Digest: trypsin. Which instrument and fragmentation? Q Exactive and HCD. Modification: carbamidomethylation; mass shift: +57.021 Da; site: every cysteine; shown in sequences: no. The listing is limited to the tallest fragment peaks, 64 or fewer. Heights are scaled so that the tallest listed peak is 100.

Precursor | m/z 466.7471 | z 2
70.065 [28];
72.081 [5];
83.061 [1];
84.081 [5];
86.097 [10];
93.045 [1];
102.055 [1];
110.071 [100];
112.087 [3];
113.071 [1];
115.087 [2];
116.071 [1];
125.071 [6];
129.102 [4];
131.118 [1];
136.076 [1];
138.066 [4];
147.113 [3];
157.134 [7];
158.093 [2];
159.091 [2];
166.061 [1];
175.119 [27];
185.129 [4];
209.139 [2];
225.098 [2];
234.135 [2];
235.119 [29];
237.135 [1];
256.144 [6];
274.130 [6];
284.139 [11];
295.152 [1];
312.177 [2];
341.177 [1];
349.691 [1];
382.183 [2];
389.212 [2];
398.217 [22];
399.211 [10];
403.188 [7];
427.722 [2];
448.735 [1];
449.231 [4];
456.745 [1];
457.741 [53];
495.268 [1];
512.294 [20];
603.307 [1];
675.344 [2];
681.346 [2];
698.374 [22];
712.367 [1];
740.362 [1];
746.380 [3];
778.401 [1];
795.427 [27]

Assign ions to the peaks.
y1 175.119; y2 312.177; y3 399.211; y4 512.294; y5 698.374; y5 2+ 349.691; y6 795.427; y6 2+ 398.217; b2 235.119; y1-NH3 158.093; y2-NH3 295.152; y3-NH3 382.183; y4-NH3 495.268; y5-NH3 681.346; y5-NH3 2+ 341.177; y6-NH3 778.401; y6-H2O 2+ 389.212; b3-H2O 403.188; b5-H2O 603.307; b6-H2O 740.362; parent-H2O 2+ 457.741; SH internal 225.098; PW-CO internal 256.144; PW internal 284.139; immonium P 70.065; immonium L/I 86.097; immonium H 110.071; immonium R-NH3 112.087; immonium W 159.091

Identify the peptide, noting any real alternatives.
HPWISHR (very strong)

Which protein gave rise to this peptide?
Calcium/calmodulin-dependent protein kinase type II subunit alpha (Camk2a, P11798), residues 268 to 274.

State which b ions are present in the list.
b2.

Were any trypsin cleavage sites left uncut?
Missed sites: 0.

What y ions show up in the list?
y1, y2, y3, y4, y5 and y6.